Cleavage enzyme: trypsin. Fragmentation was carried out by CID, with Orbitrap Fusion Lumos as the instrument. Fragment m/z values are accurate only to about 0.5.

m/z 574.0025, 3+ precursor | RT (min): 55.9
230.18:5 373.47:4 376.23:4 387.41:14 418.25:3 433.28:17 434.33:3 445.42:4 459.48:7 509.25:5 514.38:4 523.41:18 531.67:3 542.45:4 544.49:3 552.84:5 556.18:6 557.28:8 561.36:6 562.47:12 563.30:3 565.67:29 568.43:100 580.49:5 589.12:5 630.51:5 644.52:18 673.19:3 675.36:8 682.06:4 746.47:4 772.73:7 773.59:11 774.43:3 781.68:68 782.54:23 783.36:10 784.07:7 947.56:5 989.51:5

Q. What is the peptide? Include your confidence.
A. [TMT6plex]-K[TMT6plex]GEGSQNQGK[TMT6plex], 0.99

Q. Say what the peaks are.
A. 376.23 = y1; 387.41 = b3^2; 433.28 = y2; 434.33 = y2+i; 459.48 = b5^2; 514.38 = b6-H2O^2; 523.41 = b6^2; 561.36 = y3; 568.43 = precursor-H2O^3; 580.49 = b7^2; 644.52 = b2 or b8^2; 675.36 = y4; 773.59 = b3; 774.43 = b3+i; 947.56 = y7

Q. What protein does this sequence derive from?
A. Ribosome-binding protein 1 (Rrbp1, F1M853), residues 561 to 570.

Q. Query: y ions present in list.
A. y1, y2, y3, y4 and y7.

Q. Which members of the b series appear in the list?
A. b3, b5, b6 and b7.

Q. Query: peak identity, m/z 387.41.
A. The m/z 387.41 peak is b3^2, meaning the first 3 residues (KGE), charge 2+.